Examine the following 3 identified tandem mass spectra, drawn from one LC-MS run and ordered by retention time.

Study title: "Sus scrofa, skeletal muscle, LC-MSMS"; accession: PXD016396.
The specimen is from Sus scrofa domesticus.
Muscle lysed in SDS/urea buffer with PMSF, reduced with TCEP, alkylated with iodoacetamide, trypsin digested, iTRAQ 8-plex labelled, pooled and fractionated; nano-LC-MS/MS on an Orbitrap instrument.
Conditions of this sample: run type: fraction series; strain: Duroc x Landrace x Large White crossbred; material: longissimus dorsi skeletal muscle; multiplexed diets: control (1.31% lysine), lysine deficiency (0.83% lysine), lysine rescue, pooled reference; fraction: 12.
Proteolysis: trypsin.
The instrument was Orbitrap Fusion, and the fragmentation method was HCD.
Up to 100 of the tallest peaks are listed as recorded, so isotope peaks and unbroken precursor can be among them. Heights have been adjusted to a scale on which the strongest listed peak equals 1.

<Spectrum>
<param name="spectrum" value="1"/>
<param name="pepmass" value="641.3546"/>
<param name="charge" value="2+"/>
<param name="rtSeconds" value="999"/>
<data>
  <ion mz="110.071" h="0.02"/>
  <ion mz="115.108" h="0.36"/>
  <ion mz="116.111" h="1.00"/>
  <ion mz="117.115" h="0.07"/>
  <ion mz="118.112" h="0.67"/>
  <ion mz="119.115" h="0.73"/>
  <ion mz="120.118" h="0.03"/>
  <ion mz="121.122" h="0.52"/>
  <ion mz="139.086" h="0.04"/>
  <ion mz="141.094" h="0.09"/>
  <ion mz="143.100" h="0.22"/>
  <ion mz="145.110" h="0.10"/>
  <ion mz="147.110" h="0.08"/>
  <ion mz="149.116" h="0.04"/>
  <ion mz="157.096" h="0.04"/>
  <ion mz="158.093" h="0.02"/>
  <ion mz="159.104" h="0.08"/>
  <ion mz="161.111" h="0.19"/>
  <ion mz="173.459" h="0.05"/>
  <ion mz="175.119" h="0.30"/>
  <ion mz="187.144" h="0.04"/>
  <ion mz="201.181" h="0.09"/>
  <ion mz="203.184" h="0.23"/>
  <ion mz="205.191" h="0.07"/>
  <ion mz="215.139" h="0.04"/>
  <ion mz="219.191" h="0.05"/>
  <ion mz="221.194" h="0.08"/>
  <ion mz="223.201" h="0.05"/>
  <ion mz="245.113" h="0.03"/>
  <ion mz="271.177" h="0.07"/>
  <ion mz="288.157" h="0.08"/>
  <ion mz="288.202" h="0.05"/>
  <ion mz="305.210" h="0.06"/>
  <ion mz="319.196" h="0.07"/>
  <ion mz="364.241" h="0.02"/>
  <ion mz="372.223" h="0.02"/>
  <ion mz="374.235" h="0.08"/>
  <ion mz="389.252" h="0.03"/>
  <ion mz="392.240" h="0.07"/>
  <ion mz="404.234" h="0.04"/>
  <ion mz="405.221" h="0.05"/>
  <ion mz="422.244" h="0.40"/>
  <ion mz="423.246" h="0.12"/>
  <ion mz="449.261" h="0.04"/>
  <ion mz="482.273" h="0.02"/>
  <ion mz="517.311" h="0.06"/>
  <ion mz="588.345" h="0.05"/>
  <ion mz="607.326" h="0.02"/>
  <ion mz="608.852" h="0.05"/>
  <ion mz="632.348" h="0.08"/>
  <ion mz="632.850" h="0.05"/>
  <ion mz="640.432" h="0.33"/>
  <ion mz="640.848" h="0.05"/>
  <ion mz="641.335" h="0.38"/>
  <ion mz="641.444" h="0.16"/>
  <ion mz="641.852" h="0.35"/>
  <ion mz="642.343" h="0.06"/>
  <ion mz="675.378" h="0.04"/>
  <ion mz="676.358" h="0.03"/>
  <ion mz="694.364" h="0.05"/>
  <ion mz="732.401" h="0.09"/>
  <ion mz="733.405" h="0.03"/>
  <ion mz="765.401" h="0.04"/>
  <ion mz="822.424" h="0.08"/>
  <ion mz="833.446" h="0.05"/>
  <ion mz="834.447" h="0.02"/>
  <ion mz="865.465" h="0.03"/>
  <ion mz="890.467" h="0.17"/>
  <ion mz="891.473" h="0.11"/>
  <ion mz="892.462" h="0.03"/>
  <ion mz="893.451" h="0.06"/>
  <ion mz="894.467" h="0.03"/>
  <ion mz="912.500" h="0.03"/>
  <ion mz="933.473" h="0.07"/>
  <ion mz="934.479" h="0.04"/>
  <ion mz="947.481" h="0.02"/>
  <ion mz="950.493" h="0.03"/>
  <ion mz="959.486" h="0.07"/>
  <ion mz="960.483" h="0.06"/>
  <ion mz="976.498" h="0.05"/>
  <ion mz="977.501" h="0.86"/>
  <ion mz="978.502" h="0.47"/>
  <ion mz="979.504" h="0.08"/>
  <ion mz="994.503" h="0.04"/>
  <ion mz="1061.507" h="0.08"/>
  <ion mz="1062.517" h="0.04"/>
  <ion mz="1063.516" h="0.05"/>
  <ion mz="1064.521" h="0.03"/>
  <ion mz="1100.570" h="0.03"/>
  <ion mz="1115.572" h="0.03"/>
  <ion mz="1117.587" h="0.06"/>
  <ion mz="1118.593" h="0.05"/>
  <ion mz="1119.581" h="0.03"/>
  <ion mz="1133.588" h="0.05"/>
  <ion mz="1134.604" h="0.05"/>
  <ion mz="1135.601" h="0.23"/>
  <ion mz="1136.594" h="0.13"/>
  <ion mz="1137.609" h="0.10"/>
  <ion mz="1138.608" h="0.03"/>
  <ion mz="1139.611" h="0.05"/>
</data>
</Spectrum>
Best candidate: [iTRAQ8plex]-SGTGSAGATIR (99%)
Mods: an iTRAQ 8-plex tag on the N-terminus
Explained peaks: reporter ion 115.108; reporter ion 116.111; reporter ion 117.115; reporter ion 118.112; reporter ion 119.115; reporter ion 120.118; reporter ion 121.122; y1-NH3 158.093; y1 175.119; y2-NH3 271.177; y2 288.202; tag ion 305.210; y3-NH3 372.223; y3 389.252; b1 392.240; b2 449.261; y5 517.311; y6 588.345; b4 607.326; p-H2O²⁺ 632.348; p-H2O²⁺ M+1 632.850; y7 675.378; b5-H2O 676.358; b5 694.364; y8 732.401; y8 M+1 733.405; b6 765.401; b7 822.424; y9 833.446; y9 M+1 834.447; a8 865.465; y10 890.467; y10 M+1 891.473; b8 893.451; b9-H2O 976.498; b9 994.503

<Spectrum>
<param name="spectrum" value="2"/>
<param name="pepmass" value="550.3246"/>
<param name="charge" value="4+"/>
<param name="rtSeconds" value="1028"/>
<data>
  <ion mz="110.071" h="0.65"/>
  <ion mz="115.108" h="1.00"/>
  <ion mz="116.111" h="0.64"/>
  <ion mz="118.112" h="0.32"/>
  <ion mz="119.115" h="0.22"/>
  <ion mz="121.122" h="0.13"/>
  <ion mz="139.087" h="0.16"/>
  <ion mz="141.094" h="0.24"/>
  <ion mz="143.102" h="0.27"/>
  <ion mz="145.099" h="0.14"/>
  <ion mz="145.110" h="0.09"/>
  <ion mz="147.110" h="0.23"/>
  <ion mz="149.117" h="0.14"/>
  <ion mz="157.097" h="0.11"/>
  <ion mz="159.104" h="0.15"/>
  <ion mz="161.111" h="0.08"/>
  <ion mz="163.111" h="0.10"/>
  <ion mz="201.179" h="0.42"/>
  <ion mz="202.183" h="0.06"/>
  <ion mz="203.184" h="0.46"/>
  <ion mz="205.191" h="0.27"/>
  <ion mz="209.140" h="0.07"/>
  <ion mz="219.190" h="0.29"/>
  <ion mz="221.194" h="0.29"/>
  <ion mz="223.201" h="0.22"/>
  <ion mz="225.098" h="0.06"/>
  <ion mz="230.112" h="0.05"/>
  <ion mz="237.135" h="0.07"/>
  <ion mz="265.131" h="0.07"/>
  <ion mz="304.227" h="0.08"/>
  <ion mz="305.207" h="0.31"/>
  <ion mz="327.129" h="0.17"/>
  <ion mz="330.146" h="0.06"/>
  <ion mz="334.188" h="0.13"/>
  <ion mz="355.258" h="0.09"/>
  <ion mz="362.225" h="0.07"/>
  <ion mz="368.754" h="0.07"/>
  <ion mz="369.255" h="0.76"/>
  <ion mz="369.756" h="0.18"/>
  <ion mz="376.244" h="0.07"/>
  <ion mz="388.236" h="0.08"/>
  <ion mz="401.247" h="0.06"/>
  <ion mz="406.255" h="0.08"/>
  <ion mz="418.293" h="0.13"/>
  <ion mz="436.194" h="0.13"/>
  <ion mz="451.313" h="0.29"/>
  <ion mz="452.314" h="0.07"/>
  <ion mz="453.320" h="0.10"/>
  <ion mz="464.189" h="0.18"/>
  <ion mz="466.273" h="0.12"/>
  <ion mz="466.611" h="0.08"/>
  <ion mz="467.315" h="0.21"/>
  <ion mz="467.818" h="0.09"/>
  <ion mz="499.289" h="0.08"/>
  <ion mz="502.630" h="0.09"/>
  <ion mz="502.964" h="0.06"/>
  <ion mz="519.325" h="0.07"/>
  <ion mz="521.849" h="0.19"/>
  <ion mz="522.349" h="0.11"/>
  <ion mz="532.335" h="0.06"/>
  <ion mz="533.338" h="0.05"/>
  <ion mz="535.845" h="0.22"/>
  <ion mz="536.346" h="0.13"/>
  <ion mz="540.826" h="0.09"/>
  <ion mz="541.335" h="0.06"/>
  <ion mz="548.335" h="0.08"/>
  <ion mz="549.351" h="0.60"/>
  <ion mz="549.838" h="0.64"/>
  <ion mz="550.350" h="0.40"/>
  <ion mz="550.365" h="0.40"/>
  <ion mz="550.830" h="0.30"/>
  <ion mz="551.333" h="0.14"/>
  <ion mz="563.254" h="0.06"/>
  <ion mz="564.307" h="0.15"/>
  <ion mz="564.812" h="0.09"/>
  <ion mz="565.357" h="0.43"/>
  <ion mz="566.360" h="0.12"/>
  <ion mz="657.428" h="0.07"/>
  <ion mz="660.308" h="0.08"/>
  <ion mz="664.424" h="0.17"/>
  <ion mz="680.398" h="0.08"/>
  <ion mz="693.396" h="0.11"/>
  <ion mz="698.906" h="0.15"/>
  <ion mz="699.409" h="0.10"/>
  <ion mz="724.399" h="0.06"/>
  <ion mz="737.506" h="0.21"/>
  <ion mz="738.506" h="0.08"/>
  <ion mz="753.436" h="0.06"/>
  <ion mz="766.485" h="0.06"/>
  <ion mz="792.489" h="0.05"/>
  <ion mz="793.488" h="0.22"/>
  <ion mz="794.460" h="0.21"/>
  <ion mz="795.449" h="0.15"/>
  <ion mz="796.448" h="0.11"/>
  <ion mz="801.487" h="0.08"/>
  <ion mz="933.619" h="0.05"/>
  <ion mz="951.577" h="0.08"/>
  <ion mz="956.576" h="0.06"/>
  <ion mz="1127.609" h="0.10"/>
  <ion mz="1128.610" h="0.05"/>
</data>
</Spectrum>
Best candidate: [iTRAQ8plex]-K[iTRAQ8plex]PVHPNDHVNK[iTRAQ8plex] selected as M+1 (99%)
Mods: an iTRAQ 8-plex tag on the N-terminus, an iTRAQ 8-plex tag on K1 and an iTRAQ 8-plex tag on K11
Explained peaks: imm. H 110.071; reporter ion 115.108; reporter ion 116.111; reporter ion 118.112; reporter ion 119.115; reporter ion 121.122; internal PND 327.129; b1²⁺ 369.255; b1²⁺ M+1 369.756; y4²⁺ 401.247; y1 451.313; y1 M+1 452.314; b7³⁺ 466.273; b7³⁺ M+1 466.611; b3²⁺ 467.315; b3²⁺ M+1 467.818; b4²⁺ 535.845; b4²⁺ M+1 536.346; y2-NH3 548.335; internal PNDHV 563.254; y7²⁺ 564.307; y7²⁺ M+1 564.812; y2 565.357; y2 M+1 566.360; internal PVHPND 660.308; y3 664.424; b7²⁺ 698.906; b7²⁺ M+1 699.409; b1 737.506; b1 M+1 738.506; y4 801.487; b3 933.619; y7 1127.609; y7 M+1 1128.610

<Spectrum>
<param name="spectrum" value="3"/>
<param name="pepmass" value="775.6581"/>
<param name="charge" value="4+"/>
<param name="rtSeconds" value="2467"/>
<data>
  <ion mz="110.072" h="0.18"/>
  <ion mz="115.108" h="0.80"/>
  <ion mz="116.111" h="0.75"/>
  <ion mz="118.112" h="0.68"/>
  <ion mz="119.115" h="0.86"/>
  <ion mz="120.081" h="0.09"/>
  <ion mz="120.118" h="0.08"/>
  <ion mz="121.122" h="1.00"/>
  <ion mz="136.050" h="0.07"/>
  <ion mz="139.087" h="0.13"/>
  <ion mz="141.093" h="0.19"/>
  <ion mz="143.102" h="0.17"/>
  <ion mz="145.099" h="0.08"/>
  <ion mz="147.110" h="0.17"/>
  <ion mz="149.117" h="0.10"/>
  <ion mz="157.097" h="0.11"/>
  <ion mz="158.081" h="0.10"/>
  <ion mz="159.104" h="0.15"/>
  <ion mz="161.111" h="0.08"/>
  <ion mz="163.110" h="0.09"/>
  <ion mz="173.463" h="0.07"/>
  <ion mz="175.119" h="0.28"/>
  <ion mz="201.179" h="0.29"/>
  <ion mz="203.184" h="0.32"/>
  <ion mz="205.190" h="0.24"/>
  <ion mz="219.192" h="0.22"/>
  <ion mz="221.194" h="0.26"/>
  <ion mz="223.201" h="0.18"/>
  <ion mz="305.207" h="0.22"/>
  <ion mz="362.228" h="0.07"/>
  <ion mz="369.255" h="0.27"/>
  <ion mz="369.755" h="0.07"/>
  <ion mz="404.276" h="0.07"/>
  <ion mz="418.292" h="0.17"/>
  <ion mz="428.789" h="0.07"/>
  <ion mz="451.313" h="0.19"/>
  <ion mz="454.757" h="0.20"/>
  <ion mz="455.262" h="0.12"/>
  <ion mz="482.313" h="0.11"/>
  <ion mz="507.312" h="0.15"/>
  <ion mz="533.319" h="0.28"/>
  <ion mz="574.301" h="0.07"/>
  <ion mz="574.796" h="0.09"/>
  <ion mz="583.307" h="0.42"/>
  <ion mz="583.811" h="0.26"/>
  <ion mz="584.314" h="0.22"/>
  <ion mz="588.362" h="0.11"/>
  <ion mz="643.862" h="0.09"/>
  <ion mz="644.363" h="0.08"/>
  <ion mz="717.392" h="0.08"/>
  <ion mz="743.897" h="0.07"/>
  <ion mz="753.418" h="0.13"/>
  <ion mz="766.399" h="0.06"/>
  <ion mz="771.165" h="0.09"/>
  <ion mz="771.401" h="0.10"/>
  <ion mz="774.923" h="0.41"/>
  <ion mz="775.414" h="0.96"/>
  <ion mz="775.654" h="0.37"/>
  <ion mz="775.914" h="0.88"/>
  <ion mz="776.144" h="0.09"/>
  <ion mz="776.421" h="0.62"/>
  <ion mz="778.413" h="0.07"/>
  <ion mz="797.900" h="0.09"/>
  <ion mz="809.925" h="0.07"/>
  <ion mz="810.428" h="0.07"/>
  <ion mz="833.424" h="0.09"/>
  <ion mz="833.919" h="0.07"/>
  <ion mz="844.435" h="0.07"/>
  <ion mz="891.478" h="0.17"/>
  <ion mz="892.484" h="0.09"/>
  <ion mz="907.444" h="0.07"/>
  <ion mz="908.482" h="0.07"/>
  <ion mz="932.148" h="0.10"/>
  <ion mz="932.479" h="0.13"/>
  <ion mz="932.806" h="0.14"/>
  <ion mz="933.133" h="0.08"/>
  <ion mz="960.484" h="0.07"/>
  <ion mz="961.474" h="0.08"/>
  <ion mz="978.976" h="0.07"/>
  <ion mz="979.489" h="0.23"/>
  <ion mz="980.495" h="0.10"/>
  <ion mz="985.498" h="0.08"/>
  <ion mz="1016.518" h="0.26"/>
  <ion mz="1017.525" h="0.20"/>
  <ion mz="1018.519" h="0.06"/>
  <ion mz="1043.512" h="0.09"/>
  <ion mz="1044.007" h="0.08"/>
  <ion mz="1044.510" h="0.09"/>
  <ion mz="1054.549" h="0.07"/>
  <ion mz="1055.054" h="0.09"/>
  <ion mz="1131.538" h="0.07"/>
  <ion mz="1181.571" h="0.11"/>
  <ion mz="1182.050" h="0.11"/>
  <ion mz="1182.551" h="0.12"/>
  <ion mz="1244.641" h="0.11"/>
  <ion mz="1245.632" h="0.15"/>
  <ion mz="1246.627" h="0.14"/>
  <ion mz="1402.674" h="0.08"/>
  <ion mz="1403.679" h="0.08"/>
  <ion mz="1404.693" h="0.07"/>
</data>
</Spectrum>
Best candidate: [iTRAQ8plex]-K[iTRAQ8plex]FEEGSFANSIDQEPARPQPSR selected as M+1 (99%)
Mods: an iTRAQ 8-plex tag on the N-terminus and an iTRAQ 8-plex tag on K1
Explained peaks: reporter ion 115.108; reporter ion 116.111; reporter ion 118.112; reporter ion 119.115; reporter ion 120.118; reporter ion 121.122; y1 175.119; b1²⁺ 369.255; b1²⁺ M+1 369.755; y8²⁺ 454.757; y8²⁺ M+1 455.262; b3²⁺ 507.312; y10-H2O²⁺ 574.301; y10-NH3²⁺ 574.796; y10²⁺ 583.307; y10²⁺ M+1 583.811; y10²⁺ M+2 584.314; b6²⁺ 643.862; b6²⁺ M+1 644.363; b7²⁺ 717.392; b8-H2O²⁺ 743.897; p-NH3⁴⁺ 771.165; y14²⁺ 797.900; b9²⁺ 809.925; b9²⁺ M+1 810.428; y15²⁺ 833.424; y15²⁺ M+1 833.919; b10-H2O²⁺ 844.435; y8-NH3 891.478; y8-NH3 M+1 892.484; y18²⁺ 978.976; y19²⁺ 1043.512; y19²⁺ M+1 1044.007; y19²⁺ M+2 1044.510; y21²⁺ 1181.571